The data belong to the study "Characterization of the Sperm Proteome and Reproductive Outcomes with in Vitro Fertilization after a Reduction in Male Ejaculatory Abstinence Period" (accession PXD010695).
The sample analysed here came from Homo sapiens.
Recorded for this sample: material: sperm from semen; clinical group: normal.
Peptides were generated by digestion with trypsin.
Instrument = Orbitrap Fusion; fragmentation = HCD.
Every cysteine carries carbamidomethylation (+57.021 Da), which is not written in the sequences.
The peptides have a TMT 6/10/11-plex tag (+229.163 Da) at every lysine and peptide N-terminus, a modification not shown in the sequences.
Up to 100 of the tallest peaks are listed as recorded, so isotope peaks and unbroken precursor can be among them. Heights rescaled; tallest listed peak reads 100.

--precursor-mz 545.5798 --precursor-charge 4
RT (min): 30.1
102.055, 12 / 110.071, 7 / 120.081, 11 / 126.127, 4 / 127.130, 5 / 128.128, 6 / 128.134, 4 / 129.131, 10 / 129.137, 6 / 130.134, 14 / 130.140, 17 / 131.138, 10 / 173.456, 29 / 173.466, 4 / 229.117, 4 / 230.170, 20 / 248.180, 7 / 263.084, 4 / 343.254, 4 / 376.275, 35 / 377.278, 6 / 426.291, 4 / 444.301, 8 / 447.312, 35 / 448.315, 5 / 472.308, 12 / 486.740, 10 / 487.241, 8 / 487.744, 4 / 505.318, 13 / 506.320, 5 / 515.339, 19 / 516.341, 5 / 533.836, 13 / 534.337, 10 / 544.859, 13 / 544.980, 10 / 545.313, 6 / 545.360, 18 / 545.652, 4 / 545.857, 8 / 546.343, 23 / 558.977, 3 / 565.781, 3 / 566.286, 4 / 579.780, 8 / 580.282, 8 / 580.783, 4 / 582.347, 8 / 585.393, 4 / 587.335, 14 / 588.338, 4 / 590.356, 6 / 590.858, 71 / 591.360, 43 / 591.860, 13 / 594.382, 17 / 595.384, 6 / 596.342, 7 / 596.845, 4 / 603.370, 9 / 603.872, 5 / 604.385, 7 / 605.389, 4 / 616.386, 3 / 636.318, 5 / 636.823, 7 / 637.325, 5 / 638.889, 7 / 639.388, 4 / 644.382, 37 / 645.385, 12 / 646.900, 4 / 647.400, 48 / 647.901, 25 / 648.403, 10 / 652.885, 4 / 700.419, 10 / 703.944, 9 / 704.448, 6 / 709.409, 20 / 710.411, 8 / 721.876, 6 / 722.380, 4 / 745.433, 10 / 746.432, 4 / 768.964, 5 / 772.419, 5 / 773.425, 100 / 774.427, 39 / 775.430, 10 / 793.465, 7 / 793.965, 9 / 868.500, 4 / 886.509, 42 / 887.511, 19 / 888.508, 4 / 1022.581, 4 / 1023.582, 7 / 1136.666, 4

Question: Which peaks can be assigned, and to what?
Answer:
imm(E)	102.06
imm(F)	120.08
reporter ion	126.13
reporter ion	127.13
reporter ion	128.13
reporter ion	128.13
reporter ion	129.13
reporter ion	129.14
reporter ion	130.13
reporter ion	130.14
reporter ion	131.14
whole tag	230.17
b1	343.25
y1	376.28
y1 13C	377.28
b2-H2O	426.29
b2	444.30
y2	447.31
y2 13C	448.32
internal-NK	472.31
b3	515.34
b3 13C	516.34
y5++	533.84
y5++ 13C	534.34
y6-NH3++	582.35
internal-LNK	585.39
internal-NKD	587.34
internal-NKD 13C	588.34
y6++	590.86
y6++ 13C	591.36
y6++ 13C2	591.86
y3	594.38
y3 13C	595.38
a4	616.39
y7-NH3++	638.89
y7-NH3++ 13C	639.39
b4	644.38
b4 13C	645.39
y7++	647.40
y7++ 13C	647.90
y7++ 13C2	648.40
internal-LNKD	700.42
y8++	703.94
y8++ 13C	704.45
y4	709.41
y4 13C	710.41
a5	745.43
a5 13C	746.43
b5	773.43
b5 13C	774.43
b5 13C2	775.43
b10++	793.47
b10++ 13C	793.97
y11++	868.50
b6	886.51
b6 13C	887.51
b6 13C2	888.51

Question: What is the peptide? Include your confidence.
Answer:
1. LTAEELLNKDFAK - 99%

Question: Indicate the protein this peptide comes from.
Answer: AP2-associated protein kinase 1 (AAK1, Q2M2I8), residues 706 to 718.

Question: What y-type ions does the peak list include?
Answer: y1, y2, y3, y4, y5, y6, y7, y8 and y11.